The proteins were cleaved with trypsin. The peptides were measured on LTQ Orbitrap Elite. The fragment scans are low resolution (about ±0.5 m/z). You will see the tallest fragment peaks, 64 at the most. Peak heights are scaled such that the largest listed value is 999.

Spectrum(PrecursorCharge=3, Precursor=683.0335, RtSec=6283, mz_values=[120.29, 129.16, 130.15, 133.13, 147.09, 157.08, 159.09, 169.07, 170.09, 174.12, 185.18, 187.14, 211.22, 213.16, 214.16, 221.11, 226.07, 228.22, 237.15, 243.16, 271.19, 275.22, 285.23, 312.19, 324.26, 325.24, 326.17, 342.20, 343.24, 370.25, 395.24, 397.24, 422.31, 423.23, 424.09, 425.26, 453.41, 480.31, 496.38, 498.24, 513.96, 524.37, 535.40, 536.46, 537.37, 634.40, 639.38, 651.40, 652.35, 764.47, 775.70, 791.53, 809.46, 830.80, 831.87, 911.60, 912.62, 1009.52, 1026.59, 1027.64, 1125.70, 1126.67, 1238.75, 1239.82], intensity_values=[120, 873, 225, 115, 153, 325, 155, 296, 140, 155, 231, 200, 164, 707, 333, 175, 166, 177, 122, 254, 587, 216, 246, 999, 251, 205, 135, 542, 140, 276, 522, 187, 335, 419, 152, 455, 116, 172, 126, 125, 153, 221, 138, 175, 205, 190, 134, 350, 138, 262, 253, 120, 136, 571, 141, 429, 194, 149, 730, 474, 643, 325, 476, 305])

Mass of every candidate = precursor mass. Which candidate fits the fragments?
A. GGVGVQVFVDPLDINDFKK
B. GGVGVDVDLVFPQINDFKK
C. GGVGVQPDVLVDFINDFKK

It is C, GGVGVQPDVLVDFINDFKK.

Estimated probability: 99%
Peak identities: 129.16 (y(1)-H2O), 147.09 (y(1)), 243.16 (a(4)), 271.19 (b(4)), 275.22 (y(2)), 370.25 (b(5)), 422.31 (y(3)), 480.31 (b(6)-H2O), 498.24 (b(6)), 513.96 (y(8)(2+)), 537.37 (y(4)), 634.40 (y(5)-NH3), 651.40 (y(5)), 652.35 (y(5)+i), 764.47 (y(6)), 775.70 (y(13)(2+)), 809.46 (b(9)), 911.60 (y(7)), 912.62 (y(7)+i), 1009.52 (y(8)-NH3), 1026.59 (y(8)), 1027.64 (y(8)+i), 1125.70 (y(9)), 1126.67 (y(9)+i), 1238.75 (y(10)), 1239.82 (y(10)+i)